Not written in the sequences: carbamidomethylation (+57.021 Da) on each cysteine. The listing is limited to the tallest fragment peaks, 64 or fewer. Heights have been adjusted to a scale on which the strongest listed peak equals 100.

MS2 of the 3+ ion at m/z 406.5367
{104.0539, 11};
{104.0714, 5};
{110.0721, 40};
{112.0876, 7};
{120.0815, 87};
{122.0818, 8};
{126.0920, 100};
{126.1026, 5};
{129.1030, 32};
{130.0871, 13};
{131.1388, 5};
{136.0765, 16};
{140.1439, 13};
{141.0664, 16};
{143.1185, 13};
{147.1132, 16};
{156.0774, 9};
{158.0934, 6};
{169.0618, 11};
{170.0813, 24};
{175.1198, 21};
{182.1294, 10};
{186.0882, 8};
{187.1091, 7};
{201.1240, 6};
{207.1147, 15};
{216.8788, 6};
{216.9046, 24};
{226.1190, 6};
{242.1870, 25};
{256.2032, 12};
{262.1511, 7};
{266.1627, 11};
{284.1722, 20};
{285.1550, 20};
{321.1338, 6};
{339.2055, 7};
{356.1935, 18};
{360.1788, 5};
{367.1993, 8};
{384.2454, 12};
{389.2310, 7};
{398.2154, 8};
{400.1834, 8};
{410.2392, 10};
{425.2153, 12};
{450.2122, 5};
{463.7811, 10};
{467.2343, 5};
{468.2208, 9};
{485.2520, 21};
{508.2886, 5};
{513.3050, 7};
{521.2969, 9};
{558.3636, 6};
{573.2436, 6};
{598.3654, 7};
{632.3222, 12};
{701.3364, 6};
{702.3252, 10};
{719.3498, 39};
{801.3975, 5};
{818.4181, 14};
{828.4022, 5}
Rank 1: ANK[Malonyl]VSFSNHK
Match probability: 99%
Modified residues: malonylation on K3
Molecular formula: C52H80N16O18
Intensity explained: 42%
Residues whose order the peaks leave open: A1-N2
Peak labels: 147.1132 is y1 | 284.1722 is y2 | 398.2154 is y3 | 485.2520 is y4 | 632.3222 is y5 | 719.3498 is y6 | 360.1788 is y6 2+ | 818.4181 is y7 | 186.0882 is b2 | 400.1834 is b3 | 129.1030 is y1-H2O | 130.0871 is y1-NH3 | 266.1627 is y2-H2O | 467.2343 is y4-H2O | 468.2208 is y4-NH3 | 701.3364 is y6-H2O | 702.3252 is y6-NH3 | 801.3975 is y7-NH3 | 169.0618 is b2-NH3 | 158.0934 is a2 | 110.0721 is Imm-H | 120.0815 is Imm-F

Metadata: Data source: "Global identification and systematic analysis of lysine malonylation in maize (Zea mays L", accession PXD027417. Taxonomy: Zea mays. Sample conditions: strain: Qingnong-11; material: young leaves; time: four-leaf stage; setting: greenhouse, 25 °C; extract: anti-malonyllysine antibody enrichment of tryptic peptides. Cleaved with trypsin. The peptide ions were fragmented by HCD; the mass spectrometer was Q Exactive Plus.